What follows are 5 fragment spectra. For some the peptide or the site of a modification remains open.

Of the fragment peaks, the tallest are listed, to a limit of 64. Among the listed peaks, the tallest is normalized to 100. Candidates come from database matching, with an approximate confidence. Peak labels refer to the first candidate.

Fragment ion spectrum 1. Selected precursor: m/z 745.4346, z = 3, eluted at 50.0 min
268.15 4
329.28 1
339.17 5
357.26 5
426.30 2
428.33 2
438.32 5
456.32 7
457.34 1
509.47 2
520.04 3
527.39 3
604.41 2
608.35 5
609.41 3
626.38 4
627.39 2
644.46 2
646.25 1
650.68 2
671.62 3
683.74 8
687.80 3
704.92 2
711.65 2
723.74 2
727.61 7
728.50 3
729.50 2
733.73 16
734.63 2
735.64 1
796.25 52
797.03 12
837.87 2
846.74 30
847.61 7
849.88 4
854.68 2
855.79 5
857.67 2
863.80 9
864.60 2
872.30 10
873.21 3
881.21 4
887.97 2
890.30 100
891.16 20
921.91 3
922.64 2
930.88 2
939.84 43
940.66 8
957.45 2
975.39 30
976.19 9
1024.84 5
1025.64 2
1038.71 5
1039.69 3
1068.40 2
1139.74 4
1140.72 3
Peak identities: 1038.71 [y9] | 520.04 [y9 2+] | 1139.74 [y10 +T] | 796.25 [y15 2+] | 846.74 [y16 2+ +T] | 890.30 [y17 2+ +S] | 939.84 [y18 2+ +V] | 975.39 [y19 2+ +A] | 1024.84 [y20 2+ +V] | 357.26 [b4] | 456.32 [b5 +V] | 644.46 [b7 +ST] | 268.15 [b3-H2O] | 339.17 [b4-H2O] | 438.32 [b5-H2O] | 626.38 [b7-H2O] | 457.34 [b5 iso1] | 1039.69 [y9 iso1] | 1140.72 [y10 iso1]
Peptide candidates:
1) VSVAVSTPAGLITPIVFNAHIK | secure
Matched intensity: 63%
Bonds covered: 8 of 21

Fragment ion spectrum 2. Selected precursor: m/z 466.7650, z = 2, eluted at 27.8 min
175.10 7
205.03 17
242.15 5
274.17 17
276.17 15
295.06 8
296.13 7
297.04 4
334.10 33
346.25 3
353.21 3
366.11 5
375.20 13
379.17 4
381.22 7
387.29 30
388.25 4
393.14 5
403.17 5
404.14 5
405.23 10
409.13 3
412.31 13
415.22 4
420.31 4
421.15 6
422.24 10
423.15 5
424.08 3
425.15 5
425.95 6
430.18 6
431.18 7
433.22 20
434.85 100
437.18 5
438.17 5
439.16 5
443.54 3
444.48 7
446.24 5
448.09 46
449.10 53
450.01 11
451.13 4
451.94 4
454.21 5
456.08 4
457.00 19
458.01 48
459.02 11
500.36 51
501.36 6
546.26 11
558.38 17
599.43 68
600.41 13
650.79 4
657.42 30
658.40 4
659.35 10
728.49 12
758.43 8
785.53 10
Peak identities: 175.10 [y1 +R] | 274.17 [y2 +V] | 387.29 [y3 +L] | 500.36 [y4 +L] | 599.43 [y5 +V] | 728.49 [y6 +E] | 785.53 [y7 +G] | 205.03 [b2 +M(+15.99)G] | 334.10 [b3 +E] | 433.22 [b4 +V] | 546.26 [b5 +L] | 659.35 [b6 +L] | 758.43 [b7 +V] | 415.22 [b4-H2O] | 405.23 [a4] | 458.01 [prec-H2O 2+] | 388.25 [y3 iso1] | 501.36 [y4 iso1] | 600.41 [y5 iso1]
Peptide candidates:
1) M(+15.99)GEVLLVR | secure
Matched intensity: 43%
Bonds covered: 7 of 7

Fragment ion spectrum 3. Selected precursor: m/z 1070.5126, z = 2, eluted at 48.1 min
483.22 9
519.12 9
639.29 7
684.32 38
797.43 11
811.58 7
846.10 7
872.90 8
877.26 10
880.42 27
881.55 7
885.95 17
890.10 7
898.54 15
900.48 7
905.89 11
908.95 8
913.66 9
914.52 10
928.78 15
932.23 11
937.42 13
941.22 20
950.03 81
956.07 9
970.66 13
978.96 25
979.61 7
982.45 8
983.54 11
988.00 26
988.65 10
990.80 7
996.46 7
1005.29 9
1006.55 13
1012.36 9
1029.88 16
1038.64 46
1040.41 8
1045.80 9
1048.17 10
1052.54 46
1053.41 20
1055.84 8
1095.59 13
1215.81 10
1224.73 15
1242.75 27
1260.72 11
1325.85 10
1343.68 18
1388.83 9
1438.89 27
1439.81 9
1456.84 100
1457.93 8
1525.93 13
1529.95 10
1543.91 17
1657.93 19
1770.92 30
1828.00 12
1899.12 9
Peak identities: 483.22 [y4] | 684.32 [y6 +SN] | 797.43 [y7 +I] | 898.54 [y8 +T] | 1045.80 [y9 +F] | 1260.72 [y12 +GGT] | 1388.83 [y13 +Q] | 1899.12 [y17] | 950.03 [y17 2+] | 880.42 [b7] | 937.42 [b8 +G] | 1095.59 [b10 +GT] | 1242.75 [b11 +F] | 1343.68 [b12 +T] | 1456.84 [b13 +I] | 1543.91 [b14 +S] | 1657.93 [b15 +N] | 1770.92 [b16 +L] | 1828.00 [b17 +G] | 914.52 [b17 2+] | 1224.73 [b11-H2O] | 1325.85 [b12-H2O] | 1438.89 [b13-H2O] | 1525.93 [b14-H2O] | 1457.93 [b13 iso1]
Peptide candidates:
1) LQPHEFQGGTFTISNLGM(+15.99)F | secure
Matched intensity: 53%
Bonds covered: 12 of 18

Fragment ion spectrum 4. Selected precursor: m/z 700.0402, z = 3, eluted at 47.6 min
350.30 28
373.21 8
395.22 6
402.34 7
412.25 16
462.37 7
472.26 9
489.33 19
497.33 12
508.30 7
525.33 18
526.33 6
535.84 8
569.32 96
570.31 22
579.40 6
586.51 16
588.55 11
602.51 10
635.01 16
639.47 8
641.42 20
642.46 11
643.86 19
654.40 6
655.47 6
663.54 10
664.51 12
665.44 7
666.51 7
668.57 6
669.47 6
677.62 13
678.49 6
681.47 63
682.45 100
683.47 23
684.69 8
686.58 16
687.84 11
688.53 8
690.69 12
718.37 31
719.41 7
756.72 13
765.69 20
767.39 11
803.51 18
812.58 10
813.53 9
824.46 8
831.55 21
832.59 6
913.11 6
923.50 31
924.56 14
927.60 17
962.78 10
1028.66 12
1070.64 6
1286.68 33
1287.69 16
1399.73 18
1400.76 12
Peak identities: 402.34 [y3 +NIR] | 489.33 [y4 +S] | 602.51 [y5 +I] | 350.30 [y6 2+ +P] | 812.58 [y7 +I] | 927.60 [y8 +D] | 1028.66 [y9 +T] | 588.55 [y10 2+ +F] | 765.69 [y14 2+] | 373.21 [b4] | 569.32 [b6 +PV] | 767.39 [b8 +PT] | 824.46 [b9 +G] | 923.50 [b10 +V] | 462.37 [b10 2+] | 1070.64 [b11 +F] | 535.84 [b11 2+] | 586.51 [b12 2+ +T] | 1286.68 [b13 +D] | 643.86 [b13 2+] | 1399.73 [b14 +I] | 962.78 [b19 2+] | 472.26 [y4-NH3] | 681.47 [y6-H2O] | 682.45 [y6-NH3] | 579.40 [y10-H2O 2+] | 635.01 [b13-H2O 2+] | 570.31 [b6 iso1] | 683.47 [y6-NH3 iso1] | 924.56 [b10 iso1] | 1287.69 [b13 iso1] | 1400.76 [b14 iso1]
Peptide candidates:
1) PGM(+15.99)APVPTGVFTDIPISNIR | favoured
2) P(+15.99)GMAPVPTGVFTDIPISNIR | outside chance

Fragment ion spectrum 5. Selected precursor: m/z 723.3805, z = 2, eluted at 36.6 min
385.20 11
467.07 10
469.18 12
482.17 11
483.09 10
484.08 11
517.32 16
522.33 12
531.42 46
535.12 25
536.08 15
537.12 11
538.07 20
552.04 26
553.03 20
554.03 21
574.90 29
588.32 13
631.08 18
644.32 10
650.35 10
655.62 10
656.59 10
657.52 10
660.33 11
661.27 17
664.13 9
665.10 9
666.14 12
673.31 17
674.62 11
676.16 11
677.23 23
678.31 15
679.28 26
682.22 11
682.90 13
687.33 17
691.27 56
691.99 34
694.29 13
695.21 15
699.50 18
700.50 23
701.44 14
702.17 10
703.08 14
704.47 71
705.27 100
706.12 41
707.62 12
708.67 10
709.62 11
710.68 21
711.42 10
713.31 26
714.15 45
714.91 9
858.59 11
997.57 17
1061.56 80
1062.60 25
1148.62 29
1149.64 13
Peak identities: 517.32 [y5] | 588.32 [y6 +A] | 1061.56 [y10] | 531.42 [y10 2+] | 1148.62 [y11 +S] | 574.90 [y11 2+] | 385.20 [b4] | 482.17 [b5 +P] | 858.59 [b8 +TM(+15.99)Q] | 714.15 [prec-H2O 2+] | 1062.60 [y10 iso1] | 1149.64 [y11 iso1]
Peptide candidates:
1) PSLSPTM(+15.99)QAGTIAR | probable
Matched intensity: 25%
Bonds covered: 5 of 13

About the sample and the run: The specimen is from Homo sapiens. The study maps proteins bound to the long non-coding RNA TUG1 in HEK293T cells by CRISPR-guided proximity biotinylation (CARPID) followed by quantitative mass spectrometry, under normal conditions and after camptothecin treatment. MALAT1-targeted CARPID serves as a specificity comparison. Recorded for this sample: strain: HEK293T; material: cells; treatment: bait: MALAT1-targeting guide RNA; method: CARPID proximity labelling, LC-MS/MS. Peptides were produced with trypsin as the protease. Fragments were measured at unit resolution, so match them within 0.5 m/z.